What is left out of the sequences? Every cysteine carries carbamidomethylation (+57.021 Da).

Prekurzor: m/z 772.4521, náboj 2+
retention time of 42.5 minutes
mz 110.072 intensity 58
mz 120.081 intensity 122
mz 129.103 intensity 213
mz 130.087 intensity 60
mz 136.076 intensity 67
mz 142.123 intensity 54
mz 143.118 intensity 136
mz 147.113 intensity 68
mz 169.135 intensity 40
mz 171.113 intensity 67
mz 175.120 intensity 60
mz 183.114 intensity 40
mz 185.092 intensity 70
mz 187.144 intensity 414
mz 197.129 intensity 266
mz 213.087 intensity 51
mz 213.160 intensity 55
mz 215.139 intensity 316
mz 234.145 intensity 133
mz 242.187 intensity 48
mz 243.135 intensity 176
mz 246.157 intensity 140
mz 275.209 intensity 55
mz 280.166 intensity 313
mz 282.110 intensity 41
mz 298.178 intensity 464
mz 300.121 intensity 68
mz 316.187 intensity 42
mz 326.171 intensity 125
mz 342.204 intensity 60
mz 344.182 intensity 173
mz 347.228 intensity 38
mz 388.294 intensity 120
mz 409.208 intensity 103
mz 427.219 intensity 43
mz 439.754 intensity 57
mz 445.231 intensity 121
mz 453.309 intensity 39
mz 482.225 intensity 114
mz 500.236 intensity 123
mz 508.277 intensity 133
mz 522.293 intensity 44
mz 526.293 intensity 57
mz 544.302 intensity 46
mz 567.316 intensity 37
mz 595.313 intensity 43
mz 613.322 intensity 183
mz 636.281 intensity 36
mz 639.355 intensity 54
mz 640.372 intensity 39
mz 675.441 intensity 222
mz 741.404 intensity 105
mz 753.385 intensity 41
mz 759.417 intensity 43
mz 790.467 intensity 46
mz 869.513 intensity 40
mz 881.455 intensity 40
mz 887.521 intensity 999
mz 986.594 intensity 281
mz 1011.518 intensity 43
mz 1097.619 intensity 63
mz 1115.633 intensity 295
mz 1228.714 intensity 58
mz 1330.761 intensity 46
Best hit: ITTIEVPDSSILKK
Match confidence: firm
Modified residues: none
Monoisotopic mass: 1542.8869 Da
Precursor error: +1.8 ppm
Intensity explained: 68%
Backbone bonds with an ion: 10 of 13
Protein match: DENN domain-containing protein 10 (DENND10, Q8TCE6)
Neutral mass: 1542.890 Da
Matched peaks:
y1: 147.11
y2: 275.21
y3: 388.29
y6: 675.44
y7: 790.47
y8: 887.52
y9: 986.59
y10: 1115.63
y11: 1228.71
b2: 215.14
b3: 316.19
y1-H2O: 129.10
y1-NH3: 130.09
y8-H2O: 869.51
y10-H2O: 1097.62
b2-H2O: 197.13
b3-H2O: 298.18
a2: 187.14
int PD-CO: 185.09
int PD: 213.09
int LK: 242.19
int IE: 243.14
int PDS-H2O: 282.11
int PDS: 300.12
int EVP: 326.17
int IEV: 342.20
int TIE: 344.18
int TTIE: 445.23
int PDSSI: 500.24
int PDSSIL: 613.32

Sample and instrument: Biological source: Homo sapiens. Ions fragmented via HCD.